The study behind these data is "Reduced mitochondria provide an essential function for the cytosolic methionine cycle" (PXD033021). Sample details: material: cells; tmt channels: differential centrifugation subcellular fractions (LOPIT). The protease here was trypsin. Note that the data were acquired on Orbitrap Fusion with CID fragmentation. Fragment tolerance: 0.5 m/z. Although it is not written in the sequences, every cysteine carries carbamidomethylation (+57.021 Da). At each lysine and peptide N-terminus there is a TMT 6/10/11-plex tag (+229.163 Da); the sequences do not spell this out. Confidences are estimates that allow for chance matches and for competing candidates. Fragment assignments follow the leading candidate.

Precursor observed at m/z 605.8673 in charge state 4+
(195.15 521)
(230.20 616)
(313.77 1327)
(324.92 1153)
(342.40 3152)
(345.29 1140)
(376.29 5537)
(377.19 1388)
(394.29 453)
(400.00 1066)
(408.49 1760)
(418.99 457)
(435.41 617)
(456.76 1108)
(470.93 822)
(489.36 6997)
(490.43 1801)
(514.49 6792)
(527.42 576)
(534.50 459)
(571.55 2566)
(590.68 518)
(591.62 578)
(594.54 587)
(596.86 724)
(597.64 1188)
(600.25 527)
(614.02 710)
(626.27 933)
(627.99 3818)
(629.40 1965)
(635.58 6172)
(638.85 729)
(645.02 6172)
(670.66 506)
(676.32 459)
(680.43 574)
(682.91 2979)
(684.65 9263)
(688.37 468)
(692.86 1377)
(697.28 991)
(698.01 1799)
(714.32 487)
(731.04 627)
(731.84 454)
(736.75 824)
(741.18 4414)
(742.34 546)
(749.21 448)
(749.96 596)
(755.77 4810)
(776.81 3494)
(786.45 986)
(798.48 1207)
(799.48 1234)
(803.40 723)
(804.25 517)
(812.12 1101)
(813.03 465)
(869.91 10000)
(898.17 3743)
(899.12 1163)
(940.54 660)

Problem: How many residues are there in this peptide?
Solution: Residues: 16.

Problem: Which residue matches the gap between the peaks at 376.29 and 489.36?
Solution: The step is 113.07; leucine or isoleucine (L/I) has residue mass 113.08 and matches it.

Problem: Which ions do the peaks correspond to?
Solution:
376.29,y1 +K
489.36,y2 +L
626.27,y3 +H
313.77,y3++
342.40,y4++ +G
798.48,y5 +D
400.00,y5++
435.41,y6++ +A
940.54,y7 +A
470.93,y7++
527.42,y8++ +I
697.28,y11++ +NLL
692.86,y15+++
345.29,b1 +D
408.49,b3++ +LK
456.76,b4++ +P
514.49,b5++ +D
571.55,b6++ +N
627.99,b7++ +L
684.65,b8++ +L
741.18,b9++ +I
776.81,b10++ +A
812.12,b11++ +A
869.91,b12++ +D
898.17,b13++ +G
645.02,b14+++ +H
377.19,y1 iso1
490.43,y2 iso1

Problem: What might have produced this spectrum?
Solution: {"DLKPDNLLIAADGHLK": 0.99}